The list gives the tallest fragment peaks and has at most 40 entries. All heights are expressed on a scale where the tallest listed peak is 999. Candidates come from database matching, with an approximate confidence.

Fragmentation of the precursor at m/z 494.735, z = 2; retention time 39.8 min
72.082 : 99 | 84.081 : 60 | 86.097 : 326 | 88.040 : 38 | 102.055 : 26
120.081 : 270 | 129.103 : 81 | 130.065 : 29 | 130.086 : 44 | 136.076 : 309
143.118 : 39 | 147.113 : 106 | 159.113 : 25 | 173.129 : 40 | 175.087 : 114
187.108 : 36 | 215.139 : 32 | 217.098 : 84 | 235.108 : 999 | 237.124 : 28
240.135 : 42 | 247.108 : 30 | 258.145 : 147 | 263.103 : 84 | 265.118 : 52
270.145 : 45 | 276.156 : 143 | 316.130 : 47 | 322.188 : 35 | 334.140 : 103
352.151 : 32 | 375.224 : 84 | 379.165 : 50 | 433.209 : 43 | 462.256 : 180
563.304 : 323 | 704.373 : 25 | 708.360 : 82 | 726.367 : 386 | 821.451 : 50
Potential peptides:
* DFYTSVEK (99%)
Chemical formula: C45H65N9O16
Intensity explained: 79%
Measured neutral mass: 987.455 Da
Peak identities:
72.082 : 99 (V immonium) | 84.081 : 60 (K-NH3 immonium) | 86.097 : 326 (?) | 88.040 : 38 (a1) | 102.055 : 26 (E immonium)
120.081 : 270 (F immonium) | 129.103 : 81 (y1-H2O) | 130.065 : 29 (?) | 130.086 : 44 (y1-NH3) | 136.076 : 309 (Y immonium)
143.118 : 39 (?) | 147.113 : 106 (y1) | 159.113 : 25 (internal SV-CO) | 173.129 : 40 (?) | 175.087 : 114 (?)
187.108 : 36 (internal SV) | 215.139 : 32 (?) | 217.098 : 84 (?) | 235.108 : 999 (a2) | 237.124 : 28 (internal YT-CO)
240.135 : 42 (?) | 247.108 : 30 (internal YT-H2O) | 258.145 : 147 (y2-H2O) | 263.103 : 84 (b2) | 265.118 : 52 (internal YT)
270.145 : 45 (?) | 276.156 : 143 (y2) | 316.130 : 47 (?) | 322.188 : 35 (?) | 334.140 : 103 (internal YTS-H2O)
352.151 : 32 (internal YTS) | 375.224 : 84 (y3) | 379.165 : 50 (?) | 433.209 : 43 (?) | 462.256 : 180 (y4)
563.304 : 323 (y5) | 704.373 : 25 (?) | 708.360 : 82 (y6-H2O) | 726.367 : 386 (y6) | 821.451 : 50 (?)

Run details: Proteins were cut into peptides with trypsin. The data come from Q Exactive.